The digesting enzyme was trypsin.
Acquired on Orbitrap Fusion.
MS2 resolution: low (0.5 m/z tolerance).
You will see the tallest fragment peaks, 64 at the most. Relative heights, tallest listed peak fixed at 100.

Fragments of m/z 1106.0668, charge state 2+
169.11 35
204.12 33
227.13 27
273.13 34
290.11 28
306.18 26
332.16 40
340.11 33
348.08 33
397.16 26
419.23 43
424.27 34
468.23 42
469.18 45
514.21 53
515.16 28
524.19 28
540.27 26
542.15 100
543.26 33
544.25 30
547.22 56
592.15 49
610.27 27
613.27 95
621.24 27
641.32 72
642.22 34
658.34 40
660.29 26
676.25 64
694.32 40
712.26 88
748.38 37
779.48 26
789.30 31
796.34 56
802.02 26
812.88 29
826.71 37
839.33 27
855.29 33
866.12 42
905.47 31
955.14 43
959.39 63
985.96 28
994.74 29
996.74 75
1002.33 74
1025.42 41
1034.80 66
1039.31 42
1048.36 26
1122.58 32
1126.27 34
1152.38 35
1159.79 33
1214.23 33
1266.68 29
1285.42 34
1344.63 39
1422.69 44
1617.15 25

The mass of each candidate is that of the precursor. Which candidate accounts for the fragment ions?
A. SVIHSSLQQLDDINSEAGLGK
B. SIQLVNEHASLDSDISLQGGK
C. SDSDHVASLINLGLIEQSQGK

The answer is C, SDSDHVASLINLGLIEQSQGK.

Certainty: 99%
Annotation:
b5 542.15
a6 613.27
b7 712.26
b6 641.32
y6 676.25
y9 959.39
y5 547.22
b14 1422.69
y4 419.23
b10 1025.42
y3 332.16
b7-H2O 694.32
b6+i 642.22
b5+i 543.26
y2 204.12
y7 789.30
b3 290.11
b5-H2O 524.19